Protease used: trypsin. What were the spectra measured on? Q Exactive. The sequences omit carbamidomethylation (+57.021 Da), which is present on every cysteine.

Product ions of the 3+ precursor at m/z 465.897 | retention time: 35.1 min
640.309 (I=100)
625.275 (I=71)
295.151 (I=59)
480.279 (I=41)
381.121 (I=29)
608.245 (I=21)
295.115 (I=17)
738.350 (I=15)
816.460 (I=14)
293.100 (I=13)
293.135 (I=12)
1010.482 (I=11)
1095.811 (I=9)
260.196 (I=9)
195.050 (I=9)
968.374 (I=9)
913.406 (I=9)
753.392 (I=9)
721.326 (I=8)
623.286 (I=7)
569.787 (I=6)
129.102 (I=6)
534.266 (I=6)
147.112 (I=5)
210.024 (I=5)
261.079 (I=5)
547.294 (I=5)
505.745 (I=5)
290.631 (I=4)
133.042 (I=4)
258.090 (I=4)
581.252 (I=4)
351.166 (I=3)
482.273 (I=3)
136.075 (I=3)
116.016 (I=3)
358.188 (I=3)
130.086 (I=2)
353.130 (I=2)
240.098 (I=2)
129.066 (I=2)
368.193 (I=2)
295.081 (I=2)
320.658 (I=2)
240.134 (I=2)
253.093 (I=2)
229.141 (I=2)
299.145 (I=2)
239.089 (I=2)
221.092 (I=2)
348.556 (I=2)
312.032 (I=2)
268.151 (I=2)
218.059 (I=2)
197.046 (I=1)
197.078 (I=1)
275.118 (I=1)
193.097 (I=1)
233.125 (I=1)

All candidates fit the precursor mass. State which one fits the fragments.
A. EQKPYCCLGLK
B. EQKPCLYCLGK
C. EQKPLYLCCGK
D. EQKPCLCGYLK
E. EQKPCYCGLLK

Option D. A count of matched b and y ions gives 5 for A, 7 for B, 4 for C, 9 for D and 6 for E.

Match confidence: confident
Assignments: 147.112 [y1]; 260.196 [y2]; 480.279 [y4]; 640.309 [y5]; 320.658 [y5(2+)]; 753.392 [y6]; 1010.482 [y8]; 505.745 [y8(2+)]; 569.787 [y9(2+)]; 129.102 [y1-H2O]; 130.086 [y1-NH3]; 623.286 [y5-NH3]; 240.098 [b2-H2O]; 368.193 [b3-H2O]; 233.125 [b4-H2O(2+)]; 625.275 [b5-H2O]; 738.350 [b6-H2O]; 193.097 [int. GY-CO]; 218.059 [int. CG]; 221.092 [int. GY]; 258.090 [int. PC]; 381.121 [int. CGY]; 133.042 [imm(C(cam))]; 136.075 [imm(Y)]